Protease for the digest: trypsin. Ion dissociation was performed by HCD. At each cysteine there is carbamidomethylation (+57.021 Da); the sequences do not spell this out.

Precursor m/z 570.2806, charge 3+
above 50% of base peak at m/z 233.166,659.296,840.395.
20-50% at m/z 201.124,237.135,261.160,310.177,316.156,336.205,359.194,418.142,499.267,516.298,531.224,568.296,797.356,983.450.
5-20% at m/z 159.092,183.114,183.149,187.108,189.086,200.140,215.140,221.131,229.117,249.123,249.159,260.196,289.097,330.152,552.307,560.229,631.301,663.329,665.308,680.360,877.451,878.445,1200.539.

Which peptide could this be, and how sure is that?
VHVYCPLCQEIYK (0.99)

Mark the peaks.
237.14 -> b2+, 310.18 -> y2+, 330.15 -> b5++, 336.21 -> b3+, 418.14 -> int(CQE), 499.27 -> b4+, 531.22 -> int(LCQE), 552.31 -> y4+, 560.23 -> int(HVYC), 631.30 -> a5+, 659.30 -> b5+, 663.33 -> y5-NH3+, 680.36 -> y5+, 840.40 -> y6+

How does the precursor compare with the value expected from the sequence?
That is an error of +5.1 ppm, since the calculated m/z is 570.2777.

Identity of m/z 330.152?
m/z 330.152 is identified as b5++, representing the first 5 residues (VHVYC), charge 2+.

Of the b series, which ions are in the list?
b2, b3, b4 and b5.

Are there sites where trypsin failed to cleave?
No missed cleavages.